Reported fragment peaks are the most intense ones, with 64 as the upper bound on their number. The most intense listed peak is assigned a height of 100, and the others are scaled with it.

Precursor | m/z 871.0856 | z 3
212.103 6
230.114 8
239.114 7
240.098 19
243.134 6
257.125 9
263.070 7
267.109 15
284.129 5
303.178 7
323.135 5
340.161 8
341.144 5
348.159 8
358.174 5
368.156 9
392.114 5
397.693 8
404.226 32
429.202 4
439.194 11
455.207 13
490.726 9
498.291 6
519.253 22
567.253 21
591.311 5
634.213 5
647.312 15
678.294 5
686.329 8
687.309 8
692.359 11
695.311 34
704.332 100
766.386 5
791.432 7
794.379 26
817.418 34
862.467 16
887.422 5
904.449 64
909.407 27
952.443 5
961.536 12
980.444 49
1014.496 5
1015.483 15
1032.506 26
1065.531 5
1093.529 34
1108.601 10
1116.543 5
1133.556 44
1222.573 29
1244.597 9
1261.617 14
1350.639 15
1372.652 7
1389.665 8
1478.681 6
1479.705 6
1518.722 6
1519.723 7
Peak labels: 303.178 y2; 404.226 y3; 519.253 y4; 647.312 y5; 704.332 y6; 817.418 y7; 904.449 y8; 1032.506 y9; 1133.556 y10; 1261.617 y11; 1389.665 y12; 1518.722 y13; 267.109 b2; 368.156 b3; 439.194 b4; 567.253 b5; 284.129 b5 2+; 695.311 b6; 348.159 b6 2+; 794.379 b7; 397.693 b7 2+; 909.407 b8; 455.207 b8 2+; 980.444 b9; 490.726 b9 2+; 1093.529 b10; 1222.573 b11; 1350.639 b12; 1478.681 b13; 687.309 y6-NH3; 887.422 y8-NH3; 1014.496 y9-H2O; 1015.483 y9-NH3; 1244.597 y11-NH3; 1372.652 y12-NH3; 239.114 a2; 340.161 a3; 766.386 a7; 952.443 a9; 1065.531 a10; 212.103 int QT-H2O; 230.114 int QT; 243.134 int LE; 257.125 int QQ; 358.174 int QQT; 1519.723 y13 isotope
Putative IDs:
* HETAQQVDALEQQTQSLGQDTQR (confident)
Molecular formula: C105H171N35O43; Calculated monoisotopic mass: 2610.2270 Da; Matched intensity: 85%; Cleavages seen: 20 of 22; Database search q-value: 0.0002; Observed mass: 2610.235 Da; Order not fixed by the main ion series: H1-E2, Q22-R23

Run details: This one is from Sus scrofa domesticus. Experimental condition: material: decellularized heart extracellular matrix hydrogel. Cleaved with trypsin. Instrument: Q Exactive HF, HCD.